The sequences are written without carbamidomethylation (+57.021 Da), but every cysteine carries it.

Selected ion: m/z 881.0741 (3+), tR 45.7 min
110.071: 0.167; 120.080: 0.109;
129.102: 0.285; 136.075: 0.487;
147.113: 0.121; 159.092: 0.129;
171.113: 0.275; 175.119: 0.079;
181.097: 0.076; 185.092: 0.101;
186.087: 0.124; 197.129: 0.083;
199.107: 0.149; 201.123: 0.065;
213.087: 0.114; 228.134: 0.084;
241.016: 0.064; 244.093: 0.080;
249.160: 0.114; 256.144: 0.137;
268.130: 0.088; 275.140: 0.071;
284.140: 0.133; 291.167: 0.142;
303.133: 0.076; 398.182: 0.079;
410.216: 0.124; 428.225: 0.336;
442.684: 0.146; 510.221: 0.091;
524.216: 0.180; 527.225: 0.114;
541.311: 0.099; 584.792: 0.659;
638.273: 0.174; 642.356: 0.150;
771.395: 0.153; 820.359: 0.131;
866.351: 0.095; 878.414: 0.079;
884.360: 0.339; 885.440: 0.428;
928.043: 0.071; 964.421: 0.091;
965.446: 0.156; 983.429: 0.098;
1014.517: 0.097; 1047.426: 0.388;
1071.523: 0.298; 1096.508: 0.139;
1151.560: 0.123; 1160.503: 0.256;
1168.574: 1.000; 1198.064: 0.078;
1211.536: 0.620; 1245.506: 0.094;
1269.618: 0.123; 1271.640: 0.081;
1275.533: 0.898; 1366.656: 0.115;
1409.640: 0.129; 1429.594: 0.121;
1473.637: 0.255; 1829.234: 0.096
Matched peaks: 147.113 y1, 291.167 y3, 428.225 y4, 541.311 y5, 642.356 y6, 771.395 y7, 885.440 y8, 1071.523 y9, 1168.574 y10, 584.792 y10²⁺, 1269.618 y11, 1366.656 y12, 1096.508 y18²⁺, 303.133 b2, 884.360 b6, 442.684 b6²⁺, 1047.426 b7, 524.216 b7²⁺, 1160.503 b8, 1275.533 b9, 638.273 b9²⁺, 1473.637 b11, 129.102 y1-H2O, 410.216 y4-H2O, 1151.560 y10-NH3, 820.359 b6-CH4SO, 866.351 b6-H2O, 983.429 b7-CH4SO, 1211.536 b9-CH4SO, 1409.640 b11-CH4SO, 275.140 a2, 171.113 int PT-CO, 181.097 int PT-H2O, 185.092 int DP-CO, 199.107 int PT, 213.087 int DP, 244.093 int NE, 256.144 int PW-CO, 284.140 int PW, 398.182 int PWN, 527.225 int PWNE, 110.071 imm H, 120.080 imm F, 136.075 imm Y, 159.092 imm W
Potential peptides: {"[Delta:H(2)C(2)]-EFM[Oxidation]RYDYIDPTPWNETIHSGK": "likely"}
Precursor neutral mass: 2640.200 Da

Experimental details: Species of origin: Prevotella intermedia ATCC 25611 = DSM 20706. Sample details: strain: ATCC 25611. Enzyme used for proteolysis: trypsin. Acquisition instrument: Orbitrap Fusion Lumos.